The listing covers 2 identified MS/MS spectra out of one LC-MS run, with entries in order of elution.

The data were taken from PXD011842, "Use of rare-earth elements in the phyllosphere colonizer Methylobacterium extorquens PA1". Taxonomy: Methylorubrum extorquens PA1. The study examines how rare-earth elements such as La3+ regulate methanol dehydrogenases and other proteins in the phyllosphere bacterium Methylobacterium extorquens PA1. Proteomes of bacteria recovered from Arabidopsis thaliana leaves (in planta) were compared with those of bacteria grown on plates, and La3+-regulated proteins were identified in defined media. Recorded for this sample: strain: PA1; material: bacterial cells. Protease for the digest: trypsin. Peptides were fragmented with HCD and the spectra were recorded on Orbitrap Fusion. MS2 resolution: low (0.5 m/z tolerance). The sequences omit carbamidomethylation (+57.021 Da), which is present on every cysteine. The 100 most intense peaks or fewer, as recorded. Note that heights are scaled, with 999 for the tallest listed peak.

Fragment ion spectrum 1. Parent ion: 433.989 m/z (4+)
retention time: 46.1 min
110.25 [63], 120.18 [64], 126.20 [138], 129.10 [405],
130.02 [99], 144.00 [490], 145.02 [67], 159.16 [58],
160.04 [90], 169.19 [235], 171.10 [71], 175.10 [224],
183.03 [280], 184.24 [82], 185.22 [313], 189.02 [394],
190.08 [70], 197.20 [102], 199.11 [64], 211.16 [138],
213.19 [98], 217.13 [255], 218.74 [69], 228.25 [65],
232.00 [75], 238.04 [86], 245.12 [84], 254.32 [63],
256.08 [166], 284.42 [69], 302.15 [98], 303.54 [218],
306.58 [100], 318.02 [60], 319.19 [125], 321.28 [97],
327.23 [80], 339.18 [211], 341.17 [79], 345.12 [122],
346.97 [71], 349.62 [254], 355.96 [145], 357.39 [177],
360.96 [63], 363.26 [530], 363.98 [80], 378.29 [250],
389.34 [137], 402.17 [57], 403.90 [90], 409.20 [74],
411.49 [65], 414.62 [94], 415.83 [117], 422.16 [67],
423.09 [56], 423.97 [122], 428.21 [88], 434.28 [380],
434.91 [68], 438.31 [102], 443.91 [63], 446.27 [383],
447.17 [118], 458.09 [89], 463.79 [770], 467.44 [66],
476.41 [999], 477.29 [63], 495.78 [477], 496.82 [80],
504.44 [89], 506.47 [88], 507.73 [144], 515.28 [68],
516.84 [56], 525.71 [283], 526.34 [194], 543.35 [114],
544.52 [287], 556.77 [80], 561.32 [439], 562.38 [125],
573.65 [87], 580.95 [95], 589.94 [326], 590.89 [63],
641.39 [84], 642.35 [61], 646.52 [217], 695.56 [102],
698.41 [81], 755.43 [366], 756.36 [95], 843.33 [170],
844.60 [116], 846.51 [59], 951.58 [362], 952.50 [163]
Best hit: DTGAPIKVPVGHN[Deamidated]TLGR
Estimated confidence: 98%
Other contenders: none found
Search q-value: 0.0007
From protein: ATP synthase subunit beta (atpD, A0A1S1P256)
Precursor neutral mass: 1731.927 Da
Order taken from the database: D1-T2, G3-A4, K7-V8, P9-V10, T14-G16
Peak annotations: 476.41 is y9^2+ | 463.79 is y13^3+ or b14^3+ | 561.32 is y5 | 189.02 is a2 | 446.27 is y4 | 755.43 is y7 | 951.58 is y9 | 589.94 is y11^2+ | 217.13 is b2 | 378.29 is y7^2+ | 175.10 is y1 | 646.52 is y12^2+ | 256.08 is b3-18 | 952.50 is y9 M+1 | 562.38 is y5 M+1 | 345.12 is b4 | 447.17 is y4 M+1 | 543.35 is y5-18 | 756.36 is y7 M+1 | 428.21 is y8^2+ or y4-18 | 698.41 is y6 | 199.11 is b2-18 | 516.84 is y10-18^2+

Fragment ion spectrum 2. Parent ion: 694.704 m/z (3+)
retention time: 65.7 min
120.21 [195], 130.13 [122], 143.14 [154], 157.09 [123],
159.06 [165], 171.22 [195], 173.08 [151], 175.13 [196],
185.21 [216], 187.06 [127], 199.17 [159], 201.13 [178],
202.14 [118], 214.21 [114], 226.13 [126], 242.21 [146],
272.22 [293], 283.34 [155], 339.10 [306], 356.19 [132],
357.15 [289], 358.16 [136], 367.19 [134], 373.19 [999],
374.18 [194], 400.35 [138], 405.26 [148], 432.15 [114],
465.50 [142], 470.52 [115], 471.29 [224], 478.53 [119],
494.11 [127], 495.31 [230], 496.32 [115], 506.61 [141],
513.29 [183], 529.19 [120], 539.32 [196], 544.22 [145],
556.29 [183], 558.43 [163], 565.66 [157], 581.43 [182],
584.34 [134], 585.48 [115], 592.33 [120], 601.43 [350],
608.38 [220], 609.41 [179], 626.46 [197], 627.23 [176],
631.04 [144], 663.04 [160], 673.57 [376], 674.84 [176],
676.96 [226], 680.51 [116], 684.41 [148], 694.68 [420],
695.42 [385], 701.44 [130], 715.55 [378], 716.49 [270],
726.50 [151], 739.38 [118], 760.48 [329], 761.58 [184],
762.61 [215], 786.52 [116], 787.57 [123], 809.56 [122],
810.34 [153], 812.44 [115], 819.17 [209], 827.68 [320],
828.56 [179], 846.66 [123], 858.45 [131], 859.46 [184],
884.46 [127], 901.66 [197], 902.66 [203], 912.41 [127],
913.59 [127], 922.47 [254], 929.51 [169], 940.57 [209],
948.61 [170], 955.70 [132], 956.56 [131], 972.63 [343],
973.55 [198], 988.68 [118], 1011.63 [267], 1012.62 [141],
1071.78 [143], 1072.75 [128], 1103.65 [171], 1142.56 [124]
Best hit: EAAIQLSNIAVADANGK[Carbamyl]PTR
Estimated confidence: 90%
Other contenders: none found
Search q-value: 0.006
From protein: Large ribosomal subunit protein uL24 (rplX, A9W4S9)
Precursor neutral mass: 2081.090 Da
Order taken from the database: E1-A2, I4-Q5, S7-N8, G16-K17, P18-T19
Peak annotations: 373.19 is y3 | 715.55 is y6 | 601.43 is y5 | 972.63 is y9 | 827.68 is b8 | 272.22 is b3 | 1011.63 is b10 | 495.31 is b5-18 | 608.38 is b6-18 | 940.57 is b9 | 973.55 is y9 M+1 | 901.66 is y8 | 626.46 is b6 | 175.13 is y1 | 374.18 is y3 M+1 | 513.29 is b5 | 828.56 is b8 M+1 | 201.13 is b2 | 684.41 is b14^2+ | 506.61 is b10^2+ | 1012.62 is b10 M+1 | 884.46 is y8-17 | 786.52 is y7